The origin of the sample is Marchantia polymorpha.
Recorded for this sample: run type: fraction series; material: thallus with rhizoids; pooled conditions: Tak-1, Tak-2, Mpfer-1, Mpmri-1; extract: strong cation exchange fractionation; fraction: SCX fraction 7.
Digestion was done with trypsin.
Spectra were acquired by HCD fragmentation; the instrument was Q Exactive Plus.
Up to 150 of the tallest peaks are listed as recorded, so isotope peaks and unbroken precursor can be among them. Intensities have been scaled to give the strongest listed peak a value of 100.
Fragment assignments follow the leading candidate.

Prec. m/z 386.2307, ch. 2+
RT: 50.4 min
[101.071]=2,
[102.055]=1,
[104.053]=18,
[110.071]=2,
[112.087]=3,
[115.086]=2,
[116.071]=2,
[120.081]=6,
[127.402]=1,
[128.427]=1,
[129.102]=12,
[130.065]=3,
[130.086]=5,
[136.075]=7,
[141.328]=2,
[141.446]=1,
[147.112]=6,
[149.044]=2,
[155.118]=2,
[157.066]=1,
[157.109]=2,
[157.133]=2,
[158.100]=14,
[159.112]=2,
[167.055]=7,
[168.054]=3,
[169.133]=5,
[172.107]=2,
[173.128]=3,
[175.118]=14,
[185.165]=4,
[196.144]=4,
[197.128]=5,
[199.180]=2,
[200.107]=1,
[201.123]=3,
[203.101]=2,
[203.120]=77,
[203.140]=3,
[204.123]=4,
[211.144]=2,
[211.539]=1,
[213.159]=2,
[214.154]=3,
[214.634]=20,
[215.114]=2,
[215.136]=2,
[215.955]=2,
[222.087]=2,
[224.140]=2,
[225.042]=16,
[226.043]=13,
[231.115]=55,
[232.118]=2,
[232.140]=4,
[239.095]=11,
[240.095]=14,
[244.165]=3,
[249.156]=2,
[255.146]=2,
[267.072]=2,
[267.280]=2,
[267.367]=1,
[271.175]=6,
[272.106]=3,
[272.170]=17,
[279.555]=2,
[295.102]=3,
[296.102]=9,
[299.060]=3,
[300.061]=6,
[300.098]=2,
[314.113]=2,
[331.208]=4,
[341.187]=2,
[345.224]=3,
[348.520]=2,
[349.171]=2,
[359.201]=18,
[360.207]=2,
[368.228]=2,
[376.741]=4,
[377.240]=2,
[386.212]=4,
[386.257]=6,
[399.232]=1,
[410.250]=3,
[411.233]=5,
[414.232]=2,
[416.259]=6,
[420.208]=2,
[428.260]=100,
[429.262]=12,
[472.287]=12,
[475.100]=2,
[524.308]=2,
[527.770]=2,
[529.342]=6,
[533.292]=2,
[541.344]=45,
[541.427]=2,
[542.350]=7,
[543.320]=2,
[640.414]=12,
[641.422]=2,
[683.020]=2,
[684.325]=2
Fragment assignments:
y1 +R 175.118
y2 +G 232.140
y3 +V 331.208
y4 +P 428.260
y4(2+) 214.634
y5 +I 541.344
y5(2+) 271.175
y6 +V 640.414
b2 +MV 231.115
y1-H2O 157.109
y2-NH3 215.114
y4-H2O 410.250
y4-NH3 411.233
a2 203.120
int PV-CO 169.133
int VI-CO 185.165
int PV 197.128
int IP 211.144
int VI 213.159
M immonium 104.053
R-NH3 immonium 112.087
a2 iso1 204.123
y4(2+) iso1 215.136
b2 iso1 232.118
y4 iso1 429.262
y5 iso1 542.350
y6 iso1 641.422
Candidate: MVIPVGR
P(correct): 99%
Matched intensity: 57%
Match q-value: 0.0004
From protein: Protein-L-isoaspartate O-methyltransferase (MARPO_0191s0007, A0A2R6W161)
Protein's organism: Marchantia polymorpha